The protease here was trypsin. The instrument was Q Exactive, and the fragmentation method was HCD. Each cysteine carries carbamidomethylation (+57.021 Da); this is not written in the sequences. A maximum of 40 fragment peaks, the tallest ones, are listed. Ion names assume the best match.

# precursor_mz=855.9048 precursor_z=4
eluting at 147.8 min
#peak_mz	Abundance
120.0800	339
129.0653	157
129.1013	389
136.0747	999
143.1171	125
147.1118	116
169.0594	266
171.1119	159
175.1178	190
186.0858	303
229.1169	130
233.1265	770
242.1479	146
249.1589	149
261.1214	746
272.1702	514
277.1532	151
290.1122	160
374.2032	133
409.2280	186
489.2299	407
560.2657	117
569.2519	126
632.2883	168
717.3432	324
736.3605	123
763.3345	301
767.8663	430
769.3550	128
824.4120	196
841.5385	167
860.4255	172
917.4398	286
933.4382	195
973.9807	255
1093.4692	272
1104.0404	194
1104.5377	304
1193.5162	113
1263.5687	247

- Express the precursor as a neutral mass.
  The calculation (m/z − 1.00728) × 4 returns 3419.590 Da.

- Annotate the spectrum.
    175.1178 y1
  272.1702 y2
  409.2280 y3
  569.2519 y4
  763.3345 y6
  933.4382 y8
  1093.4692 y9
  1263.5687 y11
  632.2883 y11^2
  717.3432 y13^2
  767.8663 y14^2
  824.4120 y15^2
  917.4398 y17^2
  973.9807 y18^2
  1104.0404 y20^2
  736.3605 y20^3
  186.0858 b2
  169.0594 b2-17
  143.1171 int. GI-28
  171.1119 int. GI
  229.1169 int. LD
  233.1265 int. PY-28
  242.1479 int. GIA
  249.1589 int. YL-28
  261.1214 int. PY
  277.1532 int. YL
  374.2032 int. PYL
  489.2299 int. PYLD
  560.2657 int. PYLDA
  136.0747 immonium Y
  1104.5377 y20^2 M+1

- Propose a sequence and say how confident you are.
  GQGSYLYTADGTPYLDALTGIAVCGLGHCHPR [99%]

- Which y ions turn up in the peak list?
  y1, y2, y3, y4, y6, y8, y9, y11, y13, y14, y15, y17, y18 and y20.

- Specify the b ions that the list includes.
  b2.

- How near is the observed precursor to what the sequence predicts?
  Calculation gives m/z 855.9080, hence an error of -3.7 ppm.